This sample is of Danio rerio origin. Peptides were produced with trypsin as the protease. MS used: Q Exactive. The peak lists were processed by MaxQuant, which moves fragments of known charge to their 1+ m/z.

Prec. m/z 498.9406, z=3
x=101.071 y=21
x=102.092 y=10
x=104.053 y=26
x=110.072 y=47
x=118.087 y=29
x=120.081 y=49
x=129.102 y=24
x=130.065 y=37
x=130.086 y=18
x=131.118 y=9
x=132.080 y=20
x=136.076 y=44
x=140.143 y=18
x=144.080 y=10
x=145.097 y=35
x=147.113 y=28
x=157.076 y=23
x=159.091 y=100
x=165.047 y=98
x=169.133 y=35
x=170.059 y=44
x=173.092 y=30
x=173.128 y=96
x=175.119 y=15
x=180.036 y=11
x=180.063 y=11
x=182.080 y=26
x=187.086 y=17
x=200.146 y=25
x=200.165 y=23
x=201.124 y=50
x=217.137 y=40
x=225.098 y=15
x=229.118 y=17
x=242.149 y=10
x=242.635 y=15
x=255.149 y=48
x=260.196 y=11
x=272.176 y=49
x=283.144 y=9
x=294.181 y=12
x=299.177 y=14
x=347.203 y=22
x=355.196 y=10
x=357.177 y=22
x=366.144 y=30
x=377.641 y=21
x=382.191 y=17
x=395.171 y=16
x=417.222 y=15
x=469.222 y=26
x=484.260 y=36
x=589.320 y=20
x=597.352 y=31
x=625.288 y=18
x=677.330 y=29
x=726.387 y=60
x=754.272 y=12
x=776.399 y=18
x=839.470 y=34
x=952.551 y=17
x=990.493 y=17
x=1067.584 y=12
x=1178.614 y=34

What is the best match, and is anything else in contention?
{"WLQDLLELHTAR": "secure, 99%"}

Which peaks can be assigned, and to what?
imm(Q) 101.071
imm(H) 110.072
imm(W) 159.091
y1 175.119
y4++ 242.635
a2 272.176
y5++ 299.177
y3 347.203
internal LQD 357.177
y4 484.260
y10-H2O++ 589.320
y5 597.352
y6 726.387
y7 839.470
y8 952.551
y9 1067.584
y10-NH3 1178.614

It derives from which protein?
Autotaxin (enpp2l, A0AC58HZM6), residues 784 to 795.

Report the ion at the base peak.
m/z 159.091 is imm(W): the immonium ion of tryptophan.